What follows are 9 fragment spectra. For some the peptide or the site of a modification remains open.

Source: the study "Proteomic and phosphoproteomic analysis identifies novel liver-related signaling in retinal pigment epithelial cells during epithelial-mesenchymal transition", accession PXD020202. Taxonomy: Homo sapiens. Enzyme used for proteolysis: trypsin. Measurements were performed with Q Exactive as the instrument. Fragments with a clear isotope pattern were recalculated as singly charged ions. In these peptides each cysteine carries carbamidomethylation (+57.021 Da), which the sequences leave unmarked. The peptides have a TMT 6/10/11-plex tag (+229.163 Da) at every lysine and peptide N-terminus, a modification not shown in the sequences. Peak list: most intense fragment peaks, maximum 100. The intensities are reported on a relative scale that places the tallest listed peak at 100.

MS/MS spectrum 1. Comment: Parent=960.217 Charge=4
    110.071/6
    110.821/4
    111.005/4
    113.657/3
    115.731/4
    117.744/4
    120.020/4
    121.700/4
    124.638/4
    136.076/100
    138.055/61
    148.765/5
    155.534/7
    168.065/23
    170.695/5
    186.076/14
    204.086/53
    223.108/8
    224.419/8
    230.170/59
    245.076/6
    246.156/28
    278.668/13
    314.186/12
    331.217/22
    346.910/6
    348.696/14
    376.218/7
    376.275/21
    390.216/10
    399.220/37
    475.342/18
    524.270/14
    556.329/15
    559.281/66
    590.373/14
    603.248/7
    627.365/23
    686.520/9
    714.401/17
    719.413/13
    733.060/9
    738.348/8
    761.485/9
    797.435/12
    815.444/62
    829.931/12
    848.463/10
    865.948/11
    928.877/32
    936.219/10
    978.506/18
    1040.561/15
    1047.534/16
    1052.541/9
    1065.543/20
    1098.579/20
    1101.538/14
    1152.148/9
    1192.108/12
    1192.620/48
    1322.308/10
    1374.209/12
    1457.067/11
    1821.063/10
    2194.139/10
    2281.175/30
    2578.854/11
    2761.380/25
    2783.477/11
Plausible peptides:
- TPQASTYSYETSDLCYTAEKKS[Phospho]PSEAR (80%)
- TPQASTYSYETSDLCYT[Phospho]AEKKSPSEAR (10%)
- something unlisted (10%)
Localization is not certain.
Source protein: Microtubule-associated protein 1B (MAP1B, P46821)
Marked peaks under the best match: 136.076 -> Imm-Y, 223.108 -> y4-NH3^2, 230.170 -> tag ion, 246.156 -> y2, 331.217 -> b1, 556.329 -> b3, 559.281 -> y5, 627.365 -> b4, 714.401 -> b5, 797.435 -> b6-H2O, 815.444 -> b6, 978.506 -> b7, 1040.561 -> y14-H3PO4^2, 1047.534 -> b8-H2O, 1065.543 -> b8, 1192.108 -> y17-H3PO4^2

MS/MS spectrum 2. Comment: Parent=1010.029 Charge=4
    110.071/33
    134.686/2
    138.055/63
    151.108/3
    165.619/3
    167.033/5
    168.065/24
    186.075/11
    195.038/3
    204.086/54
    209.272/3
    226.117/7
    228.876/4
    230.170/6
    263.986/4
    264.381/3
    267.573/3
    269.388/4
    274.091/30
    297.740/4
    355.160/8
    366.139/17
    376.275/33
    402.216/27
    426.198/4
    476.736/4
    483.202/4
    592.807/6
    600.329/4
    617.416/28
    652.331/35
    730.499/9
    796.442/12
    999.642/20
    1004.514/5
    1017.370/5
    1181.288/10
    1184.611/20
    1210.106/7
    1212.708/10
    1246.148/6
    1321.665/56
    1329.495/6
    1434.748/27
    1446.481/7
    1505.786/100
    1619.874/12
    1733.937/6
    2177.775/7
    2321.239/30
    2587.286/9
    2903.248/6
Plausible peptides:
- GDPQQQSITHIAIPQEAYNAVHVSGS[Phospho]PTALAAVK (70%)
- GDPQQQSITHIAIPQEAYNAVHVS[Phospho]GSPTALAAVK (15%)
Localization is not certain.
Source protein: Transcriptional regulator QRICH1 (QRICH1, Q2TAL8)
Marked peaks under the best match: 110.071 -> Imm-H, 226.117 -> int. PQ, 230.170 -> tag ion, 355.160 -> int. PQE, 376.275 -> y1, 402.216 -> b2, 426.198 -> int. PQEA, 617.416 -> y4, 652.331 -> b10-H2O^2, 730.499 -> y5, 999.642 -> y8, 1184.611 -> b9, 1210.106 -> y21^2, 1212.708 -> y11-H3PO4, 1246.148 -> b21^2, 1321.665 -> b10, 1434.748 -> b11, 1505.786 -> b12, 2321.239 -> y21-H3PO4

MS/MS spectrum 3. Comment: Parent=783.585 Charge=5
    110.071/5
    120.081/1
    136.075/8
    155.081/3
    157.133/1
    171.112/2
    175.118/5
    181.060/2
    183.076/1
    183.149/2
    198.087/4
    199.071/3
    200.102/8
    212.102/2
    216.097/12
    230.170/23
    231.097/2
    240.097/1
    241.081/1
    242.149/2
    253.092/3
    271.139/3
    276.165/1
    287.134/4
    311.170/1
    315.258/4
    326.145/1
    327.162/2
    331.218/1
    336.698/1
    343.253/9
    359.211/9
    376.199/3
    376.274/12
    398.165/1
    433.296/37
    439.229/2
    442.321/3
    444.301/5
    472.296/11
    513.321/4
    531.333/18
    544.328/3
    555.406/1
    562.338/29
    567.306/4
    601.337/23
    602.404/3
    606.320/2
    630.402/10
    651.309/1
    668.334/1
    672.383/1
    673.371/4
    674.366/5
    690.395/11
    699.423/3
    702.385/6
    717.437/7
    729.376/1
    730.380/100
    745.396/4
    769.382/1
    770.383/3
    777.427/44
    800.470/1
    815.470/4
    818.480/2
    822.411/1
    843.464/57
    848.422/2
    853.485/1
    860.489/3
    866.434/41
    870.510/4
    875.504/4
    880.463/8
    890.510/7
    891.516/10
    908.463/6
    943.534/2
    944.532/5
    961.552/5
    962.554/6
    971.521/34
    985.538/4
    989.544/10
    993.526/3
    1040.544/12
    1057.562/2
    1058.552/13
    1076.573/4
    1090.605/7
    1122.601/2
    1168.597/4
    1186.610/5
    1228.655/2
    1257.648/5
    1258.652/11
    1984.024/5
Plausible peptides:
- ITSVSTGNLCTEEQT[Phospho]PPPRPEAYPIPTQTYTR (65%)
- ITSVSTGNLCT[Phospho]EEQTPPPRPEAYPIPTQTYTR (15%)
- ITSVSTGNLCTEEQTPPPRPEAY[Phospho]PIPTQTYTR (15%)
Localization is not certain.
Source protein: Afadin (AFDN, P55196)
Marked peaks under the best match: 136.075 -> Imm-Y, 175.118 -> y1, 230.170 -> tag ion, 276.165 -> y2, 315.258 -> a1, 343.253 -> b1, 439.229 -> y3, 444.301 -> b2, 513.321 -> b3-H2O, 531.333 -> b3, 602.404 -> a4, 630.402 -> b4, 651.309 -> y5-NH3, 668.334 -> y5, 699.423 -> b5-H2O, 717.437 -> b5, 769.382 -> y6, 800.470 -> b6-H2O, 818.480 -> b6, 848.422 -> y7-H2O, 866.434 -> y7, 875.504 -> b7, 961.552 -> a8, 962.554 -> a8+i, 989.544 -> b8, 1058.552 -> y9-H2O, 1076.573 -> y9, 1984.024 -> y17

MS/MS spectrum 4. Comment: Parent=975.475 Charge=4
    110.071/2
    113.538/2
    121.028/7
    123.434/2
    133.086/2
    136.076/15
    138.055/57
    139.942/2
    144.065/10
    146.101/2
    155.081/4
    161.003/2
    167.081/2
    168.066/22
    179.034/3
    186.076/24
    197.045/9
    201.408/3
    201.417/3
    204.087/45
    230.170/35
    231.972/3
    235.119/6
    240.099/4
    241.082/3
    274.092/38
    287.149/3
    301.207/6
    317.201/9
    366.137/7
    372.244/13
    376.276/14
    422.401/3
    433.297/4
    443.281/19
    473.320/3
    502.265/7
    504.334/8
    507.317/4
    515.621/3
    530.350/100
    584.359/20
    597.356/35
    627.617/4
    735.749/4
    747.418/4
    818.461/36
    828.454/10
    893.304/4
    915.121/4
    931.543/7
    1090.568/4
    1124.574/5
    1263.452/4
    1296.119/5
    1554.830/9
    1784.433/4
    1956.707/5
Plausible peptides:
- SPGLYAIGYEECIERPLS[Phospho]PHMEQSSLDPGK (40%)
- SPGLYAIGYEECIERPLSPHMEQSS[Phospho]LDPGK (15%)
- SPGLYAIGYEECIERPLSPHMEQS[Phospho]SLDPGK (15%)
- SPGLYAIGY[Phospho]EECIERPLSPHMEQSSLDPGK (15%)
Localization is not certain.
Source protein: Myb/SANT-like DNA-binding domain-containing protein 2 (MSANTD2, Q6P1R3)
Marked peaks under the best match: 110.071 -> Imm-H, 136.076 -> Imm-Y, 230.170 -> tag ion, 317.201 -> b1, 376.276 -> y1, 433.297 -> y2, 443.281 -> a3, 502.265 -> int. PGLYA, 530.350 -> y3, 584.359 -> b4, 747.418 -> b5, 818.461 -> b6, 931.543 -> b7

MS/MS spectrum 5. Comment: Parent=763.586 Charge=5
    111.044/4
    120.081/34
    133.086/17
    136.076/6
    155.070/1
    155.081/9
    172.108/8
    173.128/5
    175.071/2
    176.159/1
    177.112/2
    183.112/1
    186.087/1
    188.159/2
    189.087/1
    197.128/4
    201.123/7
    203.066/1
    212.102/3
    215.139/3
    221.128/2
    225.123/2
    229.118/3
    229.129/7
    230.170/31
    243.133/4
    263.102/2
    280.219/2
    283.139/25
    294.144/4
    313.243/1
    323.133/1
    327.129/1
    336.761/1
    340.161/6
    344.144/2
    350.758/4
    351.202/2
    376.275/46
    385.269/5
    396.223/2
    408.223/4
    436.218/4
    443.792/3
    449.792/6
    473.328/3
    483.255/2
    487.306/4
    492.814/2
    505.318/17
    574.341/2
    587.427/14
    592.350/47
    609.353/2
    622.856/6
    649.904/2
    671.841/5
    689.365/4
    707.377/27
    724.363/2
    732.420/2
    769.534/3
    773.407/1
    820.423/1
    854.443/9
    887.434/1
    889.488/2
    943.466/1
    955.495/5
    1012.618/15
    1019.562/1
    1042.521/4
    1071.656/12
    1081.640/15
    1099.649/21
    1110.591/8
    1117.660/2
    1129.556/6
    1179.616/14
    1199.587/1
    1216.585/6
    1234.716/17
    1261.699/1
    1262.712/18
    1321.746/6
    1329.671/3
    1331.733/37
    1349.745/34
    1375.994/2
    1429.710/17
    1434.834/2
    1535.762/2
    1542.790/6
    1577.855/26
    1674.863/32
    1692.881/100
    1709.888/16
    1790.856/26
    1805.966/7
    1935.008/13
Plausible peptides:
- KIS[Phospho]ENSYSLDDLEIGPGQLSSSTFDSEK (99%)
Modified residues: phosphorylation on S3
Elemental formula: C154[13C]12H265N35[15N]3O61P
Calculated mass: 3812.8854 Da
Bonds covered: 15 of 27
Source protein: LIM domain and actin-binding protein 1 (LIMA1, Q9UHB6)
Marked peaks: 120.081 -> Imm-F, 136.076 -> Imm-Y, 155.081 -> int. GP, 173.128 -> int. SL-CO, 175.071 -> int. SS, 183.112 -> int. SL-H2O, 186.087 -> int. GQ, 189.087 -> int. ST, 201.123 -> int. SL, 203.066 -> int. DS, 212.102 -> int. GPG, 215.139 -> int. LE-CO, 225.123 -> int. LE-H2O, 229.118 -> int. LD, 230.170 -> tag ion, 243.133 -> int. LE, 263.102 -> int. FD, 283.139 -> int. PGQ, 340.161 -> int. GPGQ, 344.144 -> int. LDD, 350.758 -> b2^2, 376.275 -> y1, 385.269 -> b3-H3PO4^2, 396.223 -> int. PGQL, 449.792 -> b4-H3PO4^2, 483.255 -> int. PGQLS, 487.306 -> y2-H2O, 505.318 -> y2, 574.341 -> y3-H2O, 587.427 -> b1, 592.350 -> y3, 671.841 -> b7-H2O^2, 689.365 -> y4-H2O, 707.377 -> y4, 724.363 -> b8^2, 769.534 -> b3-H3PO4, 854.443 -> y5, 943.466 -> b12-H2O^2, 955.495 -> y6, 1012.618 -> b5-H3PO4, 1042.521 -> y7, 1099.649 -> b6-H3PO4, 1110.591 -> b5, 1129.556 -> y8, 1179.616 -> b6-H2O, 1216.585 -> y9, 1262.712 -> b7-H3PO4, 1329.671 -> y10, 1349.745 -> b8-H3PO4, 1429.710 -> b8-H2O, 1542.790 -> b9-H2O, 1577.855 -> b10-H3PO4, 1692.881 -> b11-H3PO4, 1790.856 -> b11, 1805.966 -> b12-H3PO4, 1935.008 -> b13-H3PO4

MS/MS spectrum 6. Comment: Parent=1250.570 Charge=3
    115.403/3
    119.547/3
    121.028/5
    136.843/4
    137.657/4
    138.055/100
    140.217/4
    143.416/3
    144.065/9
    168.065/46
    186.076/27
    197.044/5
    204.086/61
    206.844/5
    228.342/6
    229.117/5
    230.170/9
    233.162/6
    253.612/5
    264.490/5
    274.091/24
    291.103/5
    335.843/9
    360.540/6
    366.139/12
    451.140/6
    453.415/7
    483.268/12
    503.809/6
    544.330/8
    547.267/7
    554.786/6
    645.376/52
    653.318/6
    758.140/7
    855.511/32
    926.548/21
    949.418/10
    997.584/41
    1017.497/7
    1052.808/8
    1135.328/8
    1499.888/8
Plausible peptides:
- VSQTPIAAGTGPNFSLSDLESSSYYSM[Oxidation]S[Phospho]PGAM[Oxidation]R (30%)
- VSQTPIAAGTGPNFSLSDLESSSYYS[Phospho]M[Oxidation]SPGAM[Oxidation]R (5%)
- something unlisted (65%)
Localization is not certain.
Marked peaks under the best match: 230.170 -> tag ion, 483.268 -> y5-CH4SO, 544.330 -> b3, 547.267 -> y5, 645.376 -> b4, 855.511 -> b6, 926.548 -> b7, 997.584 -> b8

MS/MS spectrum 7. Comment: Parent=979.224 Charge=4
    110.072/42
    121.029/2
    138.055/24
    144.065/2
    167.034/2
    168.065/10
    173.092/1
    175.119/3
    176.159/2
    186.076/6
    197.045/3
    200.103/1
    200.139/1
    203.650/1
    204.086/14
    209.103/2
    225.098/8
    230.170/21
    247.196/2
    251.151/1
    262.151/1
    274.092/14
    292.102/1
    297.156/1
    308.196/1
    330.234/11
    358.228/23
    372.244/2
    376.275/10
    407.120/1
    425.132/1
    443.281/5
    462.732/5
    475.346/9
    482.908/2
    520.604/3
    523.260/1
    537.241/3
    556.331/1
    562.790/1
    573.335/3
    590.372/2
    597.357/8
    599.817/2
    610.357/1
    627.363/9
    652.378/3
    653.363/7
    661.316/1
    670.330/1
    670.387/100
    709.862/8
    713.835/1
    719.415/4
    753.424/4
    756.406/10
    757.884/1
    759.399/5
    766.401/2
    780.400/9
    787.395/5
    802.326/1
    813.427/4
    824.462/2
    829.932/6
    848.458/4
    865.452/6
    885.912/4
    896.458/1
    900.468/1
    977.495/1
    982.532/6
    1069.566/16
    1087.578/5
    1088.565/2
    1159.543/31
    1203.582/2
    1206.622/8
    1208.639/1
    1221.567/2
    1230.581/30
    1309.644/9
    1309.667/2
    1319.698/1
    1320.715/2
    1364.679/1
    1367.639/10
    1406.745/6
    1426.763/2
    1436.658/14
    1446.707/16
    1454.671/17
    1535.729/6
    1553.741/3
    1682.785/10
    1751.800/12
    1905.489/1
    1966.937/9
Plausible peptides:
- QPTAEGSGSDAHSVESLTAQNLSLHSGTAT[Phospho]PPLTSR (95%)
Modified residues: phosphorylation on T30
Elemental formula: C157[13C]4H263N47[15N]O63P
Calculated mass: 3912.8694 Da
Bonds covered: 16 of 35
Source protein: CAP-Gly domain-containing linker protein 2 (CLIP2, Q9UDT6)
Marked peaks: 110.072 -> Imm-H, 173.092 -> int. TA, 175.119 -> y1, 200.103 -> int. AQ, 209.103 -> int. AH, 225.098 -> int. HS, 230.170 -> tag ion, 251.151 -> int. LH, 262.151 -> y2, 308.196 -> int. PPL, 330.234 -> a1, 358.228 -> b1, 556.331 -> b3, 573.335 -> y5, 627.363 -> b4, 652.378 -> y6-H2O, 653.363 -> y6-NH3, 670.387 -> y6, 753.424 -> y7-H3PO4, 756.406 -> b5, 813.427 -> b6, 824.462 -> y8-H3PO4, 900.468 -> b7, 982.532 -> y10-H3PO4, 1069.566 -> y11-H3PO4, 1159.543 -> b10, 1206.622 -> y12-H3PO4, 1230.581 -> b11, 1319.698 -> y13-H3PO4, 1367.639 -> b12, 1406.745 -> y14-H3PO4, 1436.658 -> b13-H2O, 1454.671 -> b13, 1535.729 -> b14-H2O, 1553.741 -> b14, 1682.785 -> b15, 1751.800 -> b16-H2O, 1966.937 -> b18-NH3

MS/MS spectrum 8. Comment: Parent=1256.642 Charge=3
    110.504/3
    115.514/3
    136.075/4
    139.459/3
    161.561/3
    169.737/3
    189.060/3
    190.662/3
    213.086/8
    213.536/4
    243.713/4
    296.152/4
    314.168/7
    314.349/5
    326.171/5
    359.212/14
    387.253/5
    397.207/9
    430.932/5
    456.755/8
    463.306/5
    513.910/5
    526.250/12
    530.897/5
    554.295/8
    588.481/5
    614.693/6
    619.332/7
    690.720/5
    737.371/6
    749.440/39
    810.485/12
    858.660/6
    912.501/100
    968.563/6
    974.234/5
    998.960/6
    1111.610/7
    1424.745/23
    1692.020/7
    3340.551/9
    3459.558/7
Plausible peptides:
- EPPPVYPDLAEVVGYQWSSPSEATESFLSK (60%)
- something unlisted (40%)
Marked peaks: 136.075 -> Imm-Y, 213.086 -> int. PD, 314.168 -> int. LAE, 326.171 -> int. PDL, 359.212 -> b1, 397.207 -> int. PDLA, 463.306 -> y2, 526.250 -> int. PDLAE, 554.295 -> int. PPPVY, 749.440 -> b5, 810.485 -> y5, 912.501 -> b6, 1111.610 -> y8, 1424.745 -> y11

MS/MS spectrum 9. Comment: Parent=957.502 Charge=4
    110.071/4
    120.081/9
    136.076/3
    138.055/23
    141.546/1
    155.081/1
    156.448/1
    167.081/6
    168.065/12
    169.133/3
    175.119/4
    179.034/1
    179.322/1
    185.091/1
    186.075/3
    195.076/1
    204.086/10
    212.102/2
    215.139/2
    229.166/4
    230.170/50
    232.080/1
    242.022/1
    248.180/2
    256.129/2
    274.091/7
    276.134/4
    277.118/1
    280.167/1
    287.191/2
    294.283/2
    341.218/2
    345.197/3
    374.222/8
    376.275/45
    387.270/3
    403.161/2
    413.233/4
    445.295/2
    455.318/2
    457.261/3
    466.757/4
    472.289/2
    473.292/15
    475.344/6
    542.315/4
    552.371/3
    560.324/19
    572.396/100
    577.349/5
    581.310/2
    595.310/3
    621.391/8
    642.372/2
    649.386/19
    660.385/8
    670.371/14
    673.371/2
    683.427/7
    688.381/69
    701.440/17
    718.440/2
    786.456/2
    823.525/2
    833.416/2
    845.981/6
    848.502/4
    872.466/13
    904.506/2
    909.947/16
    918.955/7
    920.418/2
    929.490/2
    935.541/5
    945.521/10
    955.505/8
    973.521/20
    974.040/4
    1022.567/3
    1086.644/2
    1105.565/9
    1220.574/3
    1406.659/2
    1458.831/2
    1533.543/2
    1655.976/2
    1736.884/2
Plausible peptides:
- GSVSQPSTPS[Phospho]PPKPTGIFQTSANSSFEPVK (90%)
Modified residues: phosphorylation on S10
Elemental formula: C159[13C]12H272N38[15N]3O55P
Calculated mass: 3825.9799 Da
Bonds covered: 14 of 29
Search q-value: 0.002
Source protein: Protein transport protein Sec16A (SEC16A, O15027)
Marked peaks: 120.081 -> Imm-F, 167.081 -> int. PS-H2O, 185.091 -> int. PS, 230.170 -> tag ion, 256.129 -> int. PTG, 276.134 -> int. FQ, 277.118 -> int. FE, 287.191 -> b1, 374.222 -> b2, 376.275 -> y1, 445.295 -> a3, 455.318 -> int. PK, 473.292 -> b3, 475.344 -> y2, 542.315 -> b4-H2O, 552.371 -> int. PPK, 560.324 -> b4, 572.396 -> y3, 660.385 -> a5, 670.371 -> b5-H2O, 683.427 -> y4-H2O, 688.381 -> b5, 701.440 -> y4, 823.525 -> int. PKPTGI, 845.981 -> b13-H3PO4^2, 848.502 -> y5, 872.466 -> b7, 935.541 -> y6, 945.521 -> a8, 955.505 -> b8-H2O, 973.521 -> b8, 1022.567 -> y7